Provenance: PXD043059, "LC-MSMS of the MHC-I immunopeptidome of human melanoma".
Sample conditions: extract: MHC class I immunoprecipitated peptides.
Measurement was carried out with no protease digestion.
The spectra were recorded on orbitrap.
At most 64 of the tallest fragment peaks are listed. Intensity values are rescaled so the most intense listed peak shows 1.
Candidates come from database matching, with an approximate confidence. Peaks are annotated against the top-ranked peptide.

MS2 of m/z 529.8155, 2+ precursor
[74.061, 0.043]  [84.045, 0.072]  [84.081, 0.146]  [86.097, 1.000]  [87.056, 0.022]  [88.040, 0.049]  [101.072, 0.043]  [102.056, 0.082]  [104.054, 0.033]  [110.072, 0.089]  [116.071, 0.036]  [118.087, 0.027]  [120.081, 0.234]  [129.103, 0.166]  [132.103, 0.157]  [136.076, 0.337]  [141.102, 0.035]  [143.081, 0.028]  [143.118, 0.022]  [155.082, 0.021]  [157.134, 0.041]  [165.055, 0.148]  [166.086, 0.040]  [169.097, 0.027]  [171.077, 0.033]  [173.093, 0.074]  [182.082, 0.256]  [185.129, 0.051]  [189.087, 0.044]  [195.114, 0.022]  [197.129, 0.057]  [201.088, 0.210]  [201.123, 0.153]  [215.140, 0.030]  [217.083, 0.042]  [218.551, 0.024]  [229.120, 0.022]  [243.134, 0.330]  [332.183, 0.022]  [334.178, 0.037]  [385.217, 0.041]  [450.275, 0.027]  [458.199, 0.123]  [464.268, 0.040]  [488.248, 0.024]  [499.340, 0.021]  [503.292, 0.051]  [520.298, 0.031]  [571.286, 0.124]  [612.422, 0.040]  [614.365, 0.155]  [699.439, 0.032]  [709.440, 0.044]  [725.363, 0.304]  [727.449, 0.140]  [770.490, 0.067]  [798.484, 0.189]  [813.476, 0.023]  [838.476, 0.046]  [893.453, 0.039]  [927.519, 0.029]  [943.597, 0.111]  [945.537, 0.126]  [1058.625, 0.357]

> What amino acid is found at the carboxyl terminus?
Leucine or isoleucine (L/I)

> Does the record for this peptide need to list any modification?
No, none to report.

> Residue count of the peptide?
It contains 9 residues.

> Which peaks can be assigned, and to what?
imm. L/I (86.097) | prec (1058.625) | y2-H2O (243.134) | b7 (798.484) | y1 (132.103) | b5 (614.365) | a2 (201.123) | imm. K-NH3 (84.081) | b6 (727.449) | y8 (943.597) | imm. E (102.056) | imm. E-H2O (84.045) | a7 (770.490) | a1 (88.040) | b6-H2O (709.440) | imm. T (74.061) | b3 (385.217) | b8++ (464.268) | y3 (332.183) | b2 (229.120) | LRTK internal (499.340)

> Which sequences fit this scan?
DLRTKIAEL
Conf.: 99%

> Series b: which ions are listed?
b2, b3, b5, b6, b7 and b8.

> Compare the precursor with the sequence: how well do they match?
Since the calculated m/z is 529.8139, the error works out to +3.1 ppm.

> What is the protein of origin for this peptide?
Formin-2 (FMN2, Q9NZ56), residues 685 to 693.